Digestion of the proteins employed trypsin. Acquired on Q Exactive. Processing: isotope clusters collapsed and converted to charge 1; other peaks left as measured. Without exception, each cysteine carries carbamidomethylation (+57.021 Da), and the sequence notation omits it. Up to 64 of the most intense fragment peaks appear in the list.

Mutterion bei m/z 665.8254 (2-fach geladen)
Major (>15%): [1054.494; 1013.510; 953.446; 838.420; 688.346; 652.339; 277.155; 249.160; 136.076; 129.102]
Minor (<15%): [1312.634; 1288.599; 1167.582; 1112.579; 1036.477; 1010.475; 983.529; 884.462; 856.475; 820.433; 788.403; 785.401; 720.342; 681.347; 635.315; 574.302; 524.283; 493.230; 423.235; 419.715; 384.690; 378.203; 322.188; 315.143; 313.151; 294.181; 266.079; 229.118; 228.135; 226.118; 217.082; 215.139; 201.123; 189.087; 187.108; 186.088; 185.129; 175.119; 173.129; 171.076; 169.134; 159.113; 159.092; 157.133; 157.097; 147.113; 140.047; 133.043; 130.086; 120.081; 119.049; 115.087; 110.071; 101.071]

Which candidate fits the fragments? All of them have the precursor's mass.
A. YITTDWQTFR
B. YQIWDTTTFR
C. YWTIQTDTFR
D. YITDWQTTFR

Answer: D

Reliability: firm
Fragment annotation: 1054.49 is y8; 249.16 is a2; 136.08 is imm Y; 838.42 is y6; 277.16 is b2; 953.45 is y7; 652.34 is y5; 524.28 is y4; 120.08 is imm F; 175.12 is y1; 159.09 is imm W; 378.20 is b3; 423.24 is y3; 101.07 is imm Q; 1036.48 is y8-18; 1167.58 is y9; 215.14 is int(IT); 217.08 is int(TD); 322.19 is y2; 493.23 is b4; 419.72 is y6^2; 189.09 is int(TD-28); 315.14 is int(WQ); 635.32 is y5-17